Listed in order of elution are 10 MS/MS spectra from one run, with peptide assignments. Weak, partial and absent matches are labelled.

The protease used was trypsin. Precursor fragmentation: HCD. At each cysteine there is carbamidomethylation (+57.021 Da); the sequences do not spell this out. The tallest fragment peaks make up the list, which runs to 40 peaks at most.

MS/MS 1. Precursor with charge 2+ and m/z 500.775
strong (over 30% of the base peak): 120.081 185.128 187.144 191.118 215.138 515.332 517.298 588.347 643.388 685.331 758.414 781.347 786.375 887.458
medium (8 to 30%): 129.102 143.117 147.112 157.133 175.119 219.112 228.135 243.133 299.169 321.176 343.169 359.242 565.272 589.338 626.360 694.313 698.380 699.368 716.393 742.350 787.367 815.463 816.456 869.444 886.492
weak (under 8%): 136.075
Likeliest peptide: LEDQGVALR
Probability: 99%
Runners-up: none
Mods: none
Chemical formula: C42H73N13O15
Explained intensity: 36%
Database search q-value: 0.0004
Peak labels:
175.119,y1
215.138,a2
228.135,GVA internal
243.133,b2
359.242,y3
515.332,y5
626.360,y6-NH3
643.388,y6
758.414,y7
869.444,y8-H2O
887.458,y8

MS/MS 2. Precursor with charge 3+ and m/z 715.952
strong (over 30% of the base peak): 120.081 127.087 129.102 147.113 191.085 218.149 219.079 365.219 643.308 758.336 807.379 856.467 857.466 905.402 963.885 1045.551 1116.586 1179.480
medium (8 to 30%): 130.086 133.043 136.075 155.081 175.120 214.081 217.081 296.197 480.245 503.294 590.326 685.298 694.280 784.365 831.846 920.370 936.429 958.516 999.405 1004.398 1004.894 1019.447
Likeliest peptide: M[Oxidation]ASCQEDKCNFDYDFAK via the M+1 peak
Probability: 99%
Runners-up: none
Mods: oxidation on M1
Chemical formula: C89H129N23O33S3
Explained intensity: 64%
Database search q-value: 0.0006
Peak labels:
120.081,imm. F
129.102,y1-H2O
130.086,y1-NH3
133.043,imm. C(cam)
136.075,imm. Y
147.113,y1
155.081,b2-CH4SO
191.085,a2
218.149,y2
219.079,b2
365.219,y3
480.245,y4
643.308,y5
694.280,precursor-CH4SO 3+
758.336,y6
831.846,y13-NH3 2+
905.402,y7
920.370,y14 2+
963.885,y15 2+
999.405,y16 2+
1019.447,y8
1179.480,y9

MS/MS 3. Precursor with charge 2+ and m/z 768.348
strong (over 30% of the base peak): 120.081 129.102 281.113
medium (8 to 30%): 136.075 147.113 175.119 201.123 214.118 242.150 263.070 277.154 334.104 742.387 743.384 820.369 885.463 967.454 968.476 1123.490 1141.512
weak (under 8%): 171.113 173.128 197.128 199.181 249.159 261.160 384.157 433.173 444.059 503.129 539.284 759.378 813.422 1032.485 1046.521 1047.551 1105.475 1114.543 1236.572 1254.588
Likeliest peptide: SSKTETADFSSLFD via the M+1 peak
Probability: 75%
Runners-up: another sequence or form, 25%
Peak labels:
120.081,imm. F
173.128,SL-CO internal
201.123,SL internal
261.160,LF internal
281.113,y2
820.369,b8
967.454,b9
1123.490,b11-H2O
1141.512,b11
1236.572,b12-H2O
1254.588,b12

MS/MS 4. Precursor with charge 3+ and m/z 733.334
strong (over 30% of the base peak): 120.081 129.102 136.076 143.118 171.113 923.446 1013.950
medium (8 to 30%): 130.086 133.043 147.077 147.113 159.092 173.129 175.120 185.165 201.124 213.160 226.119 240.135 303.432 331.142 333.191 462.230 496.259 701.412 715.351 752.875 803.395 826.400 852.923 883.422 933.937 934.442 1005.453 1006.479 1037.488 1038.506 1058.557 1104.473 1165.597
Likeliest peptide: AVCTEDQLDKNPGCLYWK via the M+1 peak
Probability: 85%
Runners-up: another sequence or form, 15%
Mods: only the fixed ones
Chemical formula: C95H145N25O31S2
Explained intensity: 74%
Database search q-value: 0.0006
Peak labels:
129.102,y1-H2O
130.086,y1-NH3
133.043,imm. C(cam)
136.076,imm. Y
143.118,a2
147.113,y1
159.092,imm. W
171.113,b2
331.142,b3
333.191,y2
462.230,y7 2+
496.259,y3
752.875,y12-NH3 2+
826.400,y6
883.422,y14 2+
923.446,y7
933.937,y15 2+
934.442,y15 2+ iso1
1005.453,y16-NH3 2+
1013.950,y16 2+
1037.488,y8
1165.597,y9

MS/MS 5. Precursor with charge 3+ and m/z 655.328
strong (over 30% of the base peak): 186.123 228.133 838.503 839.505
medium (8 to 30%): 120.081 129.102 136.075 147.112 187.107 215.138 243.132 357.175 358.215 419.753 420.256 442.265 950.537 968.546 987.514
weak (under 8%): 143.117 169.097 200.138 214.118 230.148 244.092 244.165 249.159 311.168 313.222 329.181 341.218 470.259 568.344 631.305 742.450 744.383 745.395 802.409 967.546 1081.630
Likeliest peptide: QEDVDKIM[Oxidation]LELDGTPNK via the M+3 peak
Probability: 70%
Runners-up: another sequence or form, 30%
Peak labels:
129.102,y1-H2O
147.112,y1
358.215,y3
631.305,y6
744.383,y7
745.395,y13 2+

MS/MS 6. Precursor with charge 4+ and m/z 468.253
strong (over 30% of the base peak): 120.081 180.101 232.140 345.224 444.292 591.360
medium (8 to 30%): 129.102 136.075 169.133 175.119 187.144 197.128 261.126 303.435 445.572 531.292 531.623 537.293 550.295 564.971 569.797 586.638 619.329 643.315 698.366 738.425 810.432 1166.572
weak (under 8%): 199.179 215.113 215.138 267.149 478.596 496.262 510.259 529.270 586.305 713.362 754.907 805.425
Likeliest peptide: QMTLDREKEFFVLGR via the M+1 peak
Probability: 90%
Runners-up: none
Mods: none
Chemical formula: C83H133N23O24S
Explained intensity: 56%
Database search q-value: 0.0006
Peak labels:
120.081,imm. F
175.119,y1
187.144,TL-CO internal
197.128,TL-H2O internal
215.113,y2-NH3
215.138,TL internal
232.140,y2
345.224,y3
444.292,y4
529.270,DREK internal
537.293,y13 3+
591.360,y5
698.366,y11 2+
738.425,y6
754.907,y12 2+

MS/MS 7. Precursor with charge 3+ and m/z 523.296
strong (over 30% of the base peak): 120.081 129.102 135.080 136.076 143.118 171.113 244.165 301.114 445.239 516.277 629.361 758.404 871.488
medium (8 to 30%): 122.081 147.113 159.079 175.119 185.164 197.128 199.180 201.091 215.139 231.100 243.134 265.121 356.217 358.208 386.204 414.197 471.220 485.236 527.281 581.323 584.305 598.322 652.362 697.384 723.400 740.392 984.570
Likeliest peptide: AVN[Deamidated]GQLLLELASNPK
Probability: 95%
Runners-up: none
Mods: deamidation on N3
Chemical formula: C69H118N18O23
Explained intensity: 72%
Peak labels:
129.102,y1-H2O
143.118,a2
147.113,y1
171.113,b2
215.139,LE-CO internal
243.134,LE internal
244.165,y2
301.114,N[Deamidated]GQ internal
356.217,LLE internal
358.208,y3
386.204,LASN internal
414.197,N[Deamidated]GQL internal
445.239,y4
471.220,b5
516.277,y5
584.305,b6
629.361,y6
697.384,b7
740.392,y7-H2O
758.404,y7
871.488,y8
984.570,y9

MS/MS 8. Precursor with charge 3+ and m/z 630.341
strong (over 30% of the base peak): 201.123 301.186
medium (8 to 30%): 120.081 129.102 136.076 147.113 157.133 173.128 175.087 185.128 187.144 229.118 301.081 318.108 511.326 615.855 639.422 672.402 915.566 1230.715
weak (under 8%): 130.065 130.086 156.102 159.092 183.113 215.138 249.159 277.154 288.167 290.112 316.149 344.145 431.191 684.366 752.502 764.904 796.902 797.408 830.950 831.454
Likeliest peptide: DIDW[Oxidation]LSDIYLKPLPGK
Probability: 90%
Runners-up: none
Mods: oxidation on W4
Chemical formula: C89H137N19O26
Explained intensity: 72%
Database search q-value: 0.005
Peak labels:
129.102,y1-H2O
130.086,y1-NH3
136.076,imm. Y
147.113,y1
159.092,imm. W
201.123,a2
229.118,b2
249.159,IY-CO internal
277.154,IY internal
290.112,DW[Oxidation]-CO internal
301.186,y3
316.149,a3
318.108,DW[Oxidation] internal
344.145,b3
431.191,IDW[Oxidation] internal
511.326,y5
615.855,y11 2+
639.422,y6
672.402,y12 2+
752.502,y7
830.950,y14 2+
831.454,y14 2+ iso1
915.566,y8
1230.715,y11

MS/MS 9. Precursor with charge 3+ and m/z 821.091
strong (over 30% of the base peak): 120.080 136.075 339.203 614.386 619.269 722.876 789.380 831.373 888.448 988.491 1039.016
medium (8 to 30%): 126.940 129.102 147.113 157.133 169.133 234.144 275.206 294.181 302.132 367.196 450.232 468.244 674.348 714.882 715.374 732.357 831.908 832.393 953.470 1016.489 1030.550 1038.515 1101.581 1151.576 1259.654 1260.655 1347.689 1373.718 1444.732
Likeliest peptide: QAAITAEICEISAAANAIEAADKK via the M+2 peak
Probability: 85%
Runners-up: another sequence or form, 15%
Mods: only the fixed ones
Chemical formula: C103H175N29O38S
Explained intensity: 23%
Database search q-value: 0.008
Peak labels:
129.102,y1-H2O
147.113,y1
275.206,y2
367.196,b4-NH3
468.244,b5-NH3
1030.550,y10
1038.515,y20 2+
1039.016,y20 2+ iso1
1101.581,y11
1259.654,y13
1260.655,y13 iso1

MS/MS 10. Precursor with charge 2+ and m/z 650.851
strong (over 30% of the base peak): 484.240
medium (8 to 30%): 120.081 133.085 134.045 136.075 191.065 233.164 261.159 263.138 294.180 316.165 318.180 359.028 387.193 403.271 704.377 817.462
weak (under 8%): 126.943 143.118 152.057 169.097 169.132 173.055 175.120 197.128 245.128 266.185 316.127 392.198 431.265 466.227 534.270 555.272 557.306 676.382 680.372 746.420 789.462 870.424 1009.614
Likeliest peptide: FLGIPFAAPPVGD
Probability: 99%
Runners-up: none
Mods: none
Chemical formula: C64H93N13O16
Explained intensity: 76%
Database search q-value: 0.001
Peak labels:
120.081,imm. F
134.045,y1
169.097,AP internal
169.132,PV-CO internal
173.055,y2-H2O
191.065,y2
197.128,PV internal
233.164,a2
245.128,PF internal
261.159,b2
294.180,PPV internal
316.165,PFA internal
318.180,b3
387.193,y4
403.271,a4
431.265,b4
466.227,y5-H2O
484.240,y5
555.272,y6
746.420,b7
789.462,a8
817.462,b8
870.424,y9